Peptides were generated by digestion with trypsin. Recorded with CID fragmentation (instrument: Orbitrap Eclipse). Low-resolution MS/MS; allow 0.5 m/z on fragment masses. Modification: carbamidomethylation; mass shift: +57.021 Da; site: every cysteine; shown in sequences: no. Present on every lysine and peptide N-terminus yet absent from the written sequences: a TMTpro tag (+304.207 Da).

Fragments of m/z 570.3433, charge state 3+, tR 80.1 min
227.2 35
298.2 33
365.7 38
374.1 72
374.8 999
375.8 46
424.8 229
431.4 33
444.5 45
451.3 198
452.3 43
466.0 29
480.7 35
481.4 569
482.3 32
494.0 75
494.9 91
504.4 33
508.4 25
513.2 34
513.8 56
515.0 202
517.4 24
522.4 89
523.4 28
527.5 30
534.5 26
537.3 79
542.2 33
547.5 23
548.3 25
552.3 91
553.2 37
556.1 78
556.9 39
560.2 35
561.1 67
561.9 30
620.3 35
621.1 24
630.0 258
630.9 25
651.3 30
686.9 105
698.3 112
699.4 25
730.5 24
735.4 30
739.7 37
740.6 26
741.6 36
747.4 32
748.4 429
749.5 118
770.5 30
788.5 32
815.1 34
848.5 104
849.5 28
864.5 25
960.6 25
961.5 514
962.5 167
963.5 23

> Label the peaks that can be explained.
m/z 374.8: y4++
m/z 481.4: b6++
m/z 961.5: b6
m/z 748.4: y4
m/z 630.0: b9++
m/z 424.8: b5++
m/z 451.3: y1
m/z 962.5: b6 iso1
m/z 749.5: y4 iso1
m/z 848.5: b5
m/z 552.3: y7++
m/z 522.4: y2
m/z 452.3: y1 iso1
m/z 431.4: y5++
m/z 651.3: y3
m/z 735.4: b4
m/z 523.4: y2 iso1
m/z 849.5: b5 iso1

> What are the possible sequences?
GLMELLPEAK
How sure: 0.99

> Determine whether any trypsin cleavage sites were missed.
None.